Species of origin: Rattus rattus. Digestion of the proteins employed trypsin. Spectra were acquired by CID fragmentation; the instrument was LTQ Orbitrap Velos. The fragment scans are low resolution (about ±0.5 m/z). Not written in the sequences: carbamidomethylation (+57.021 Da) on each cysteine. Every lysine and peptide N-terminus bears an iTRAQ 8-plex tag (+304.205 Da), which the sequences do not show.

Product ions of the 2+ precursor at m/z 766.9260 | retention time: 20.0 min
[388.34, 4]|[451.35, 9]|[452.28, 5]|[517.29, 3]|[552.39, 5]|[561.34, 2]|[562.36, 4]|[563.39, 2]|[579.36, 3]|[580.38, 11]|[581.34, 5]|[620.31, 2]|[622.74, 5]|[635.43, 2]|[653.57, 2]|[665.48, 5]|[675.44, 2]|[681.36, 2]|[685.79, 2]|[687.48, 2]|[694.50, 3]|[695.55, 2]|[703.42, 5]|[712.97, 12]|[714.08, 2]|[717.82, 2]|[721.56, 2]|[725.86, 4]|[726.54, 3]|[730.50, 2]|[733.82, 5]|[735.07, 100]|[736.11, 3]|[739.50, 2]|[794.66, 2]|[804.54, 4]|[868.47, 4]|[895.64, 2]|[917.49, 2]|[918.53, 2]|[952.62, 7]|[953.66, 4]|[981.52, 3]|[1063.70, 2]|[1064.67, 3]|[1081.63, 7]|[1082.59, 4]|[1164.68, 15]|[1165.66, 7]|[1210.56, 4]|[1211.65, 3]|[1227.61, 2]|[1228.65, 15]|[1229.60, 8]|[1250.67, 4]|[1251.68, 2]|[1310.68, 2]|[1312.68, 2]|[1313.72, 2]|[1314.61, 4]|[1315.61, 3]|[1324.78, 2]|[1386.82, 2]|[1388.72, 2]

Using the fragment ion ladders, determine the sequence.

Precursor m/z 766.9260, charge 2+, neutral mass 1531.837 Da.

y series, read from the C-terminus, starting from water plus a proton (19.018):
y1 451.35: +432.33 = K(+304.21)
y2 552.39: +101.04 = T
y3 665.48: +113.09 = L/I
y4 794.66: +129.18 = E
y6 952.62: +157.96 = possibly A + S, or G + T
y7 1081.63: +129.01 = E
Whole peptide (MH+) minus the last y ion: 451.21 = tentatively F, or M(+15.99), after taking off the terminal +304.21

The b ladder begins at 1.007 (a proton) and is read from the N-terminus:
b1 452.28: +451.27 = tentatively F, or M(+15.99), after taking off the terminal +304.21
b2 581.34: +129.06 = E
b4 739.50: +158.16 = possibly A + S, or G + T
b5 868.47: +128.97 = E
b6 981.52: +113.05 = L/I
b7 1082.59: +101.07 = T
From: last b ion; to: whole peptide (MH+ - H2O); difference: 432.24 = K(+304.21)

Together the steps give {451.27}E{158.16}ELTK, with each open stretch written as its mass. L = Leu or Ile.

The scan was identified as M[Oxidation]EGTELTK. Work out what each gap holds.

451.27: [iTRAQ8plex]-M[Oxidation], 451.241 by calculation
158.16: GT, 158.069 by calculation
Total: 1531.838 Da calculated, 1531.837 Da from the precursor.

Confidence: 99%
Fragment matches: 451.35 [y1] | 952.62 [y6] | 1081.63 [y7] | 452.28 [b1] | 581.34 [b2] | 665.48 [y3] | 552.39 [y2] | 868.47 [b5] | 1082.59 [b7] | 953.66 [y6 M+1] | 981.52 [b6] | 620.31 [b3-H2O] | 794.66 [y4] | 739.50 [b4]